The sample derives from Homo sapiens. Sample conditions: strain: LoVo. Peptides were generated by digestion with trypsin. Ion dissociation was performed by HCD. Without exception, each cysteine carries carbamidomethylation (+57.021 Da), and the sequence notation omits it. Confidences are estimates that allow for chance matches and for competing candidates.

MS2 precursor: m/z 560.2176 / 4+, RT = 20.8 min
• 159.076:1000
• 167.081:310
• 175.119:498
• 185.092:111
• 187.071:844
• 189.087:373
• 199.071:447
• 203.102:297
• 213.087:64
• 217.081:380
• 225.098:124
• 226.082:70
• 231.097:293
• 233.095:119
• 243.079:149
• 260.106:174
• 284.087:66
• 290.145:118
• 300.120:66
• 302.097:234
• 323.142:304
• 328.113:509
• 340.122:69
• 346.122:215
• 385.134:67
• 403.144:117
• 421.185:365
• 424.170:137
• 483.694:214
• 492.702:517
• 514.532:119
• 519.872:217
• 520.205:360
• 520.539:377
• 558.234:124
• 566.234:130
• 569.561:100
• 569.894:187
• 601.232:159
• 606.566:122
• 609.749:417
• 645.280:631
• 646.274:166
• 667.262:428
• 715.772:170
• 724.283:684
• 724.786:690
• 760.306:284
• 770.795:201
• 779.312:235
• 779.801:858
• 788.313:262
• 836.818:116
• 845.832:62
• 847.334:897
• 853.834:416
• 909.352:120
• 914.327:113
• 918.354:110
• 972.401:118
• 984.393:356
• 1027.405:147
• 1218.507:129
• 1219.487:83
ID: GEDTEMQNDSFHSDSHMDR (99%)
Formula: C87H128N28O38S2
Theoretical neutral mass: 2236.8386 Da
Mass error: +1.2 ppm
Source protein: Protein IWS1 homolog (IWS1, Q96ST2)
Observed mass: 2236.841 Da
Residues whose order the peaks leave open: G1-E2, S15-H16
Marked peaks: a2 159.076, y1 175.119, b2 187.071, int DT-CO 189.087, int DT-H2O 199.071, int TE-CO 203.102, int TE-H2O 213.087, int DT 217.081, int HS 225.098, int TE 231.097, int MQ 260.106, b3-H2O 284.087, y2 290.145, b3 302.097, y5(2+) 323.142, int EDT-H2O 328.113, int HSD 340.122, int EDT 346.122, b4-H2O 385.134, b4 403.144, y3 421.185, y7(2+) 424.170, y8-H2O(2+) 483.694, y8(2+) 492.702, y9(2+) 566.234, y14(3+) 569.561, y14(3+)+i 569.894, y10-NH3(2+) 601.232, b16(3+) 606.566, y10(2+) 609.749, y5 645.280, y11(2+) 667.262, y12-NH3(2+) 715.772, y12(2+) 724.283, y12(2+)+i 724.786, y6 760.306, y13-H2O(2+) 779.312, y13-NH3(2+) 779.801, y13(2+) 788.313, y7 847.334, y14(2+) 853.834, y15(2+) 918.354, y8 984.393, y10 1218.507